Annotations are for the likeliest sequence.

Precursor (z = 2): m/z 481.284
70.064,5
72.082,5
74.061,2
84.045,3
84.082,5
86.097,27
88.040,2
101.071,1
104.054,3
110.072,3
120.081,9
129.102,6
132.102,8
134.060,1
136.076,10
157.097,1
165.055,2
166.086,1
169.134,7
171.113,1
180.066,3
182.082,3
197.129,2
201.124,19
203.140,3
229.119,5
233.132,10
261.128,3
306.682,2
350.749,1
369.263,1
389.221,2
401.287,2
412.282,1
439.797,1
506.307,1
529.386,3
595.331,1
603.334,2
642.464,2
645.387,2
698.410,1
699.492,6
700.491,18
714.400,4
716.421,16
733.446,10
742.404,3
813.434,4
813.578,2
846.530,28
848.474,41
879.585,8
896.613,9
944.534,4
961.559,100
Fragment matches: 132.102 = y1 +L | 203.140 = y2 +A | 506.307 = y4 +RF | 733.446 = y6 +AR | 846.530 = y7 +L | 229.119 = b2 +DL | 306.682 = b5²⁺ +ARR | 645.387 = y5-NH3 | 716.421 = y6-NH3 | 595.331 = b5-NH3 | 742.404 = b6-NH3 | 813.434 = b7-NH3 | 88.040 = a1 | 201.124 = a2 | 961.559 = parent | 86.097 = L/I immonium | 120.081 = F immonium
Rank 1: DLARRFAL (0.99)
Molecular formula: C43H72N14O11 | Calculated monoisotopic mass: 960.5505 Da | Explained intensity: 56% | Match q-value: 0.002 | From protein: Cohesin subunit SA-3 (STAG3, Q9UJ98) | Location: 959-966 | Neutral mass: 960.553 Da

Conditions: Sample source (organism): Homo sapiens. Experimental condition: extract: MHC class I immunoprecipitated peptides. A protease was not used on the sample before the peptides were measured. Acquisition instrument: orbitrap.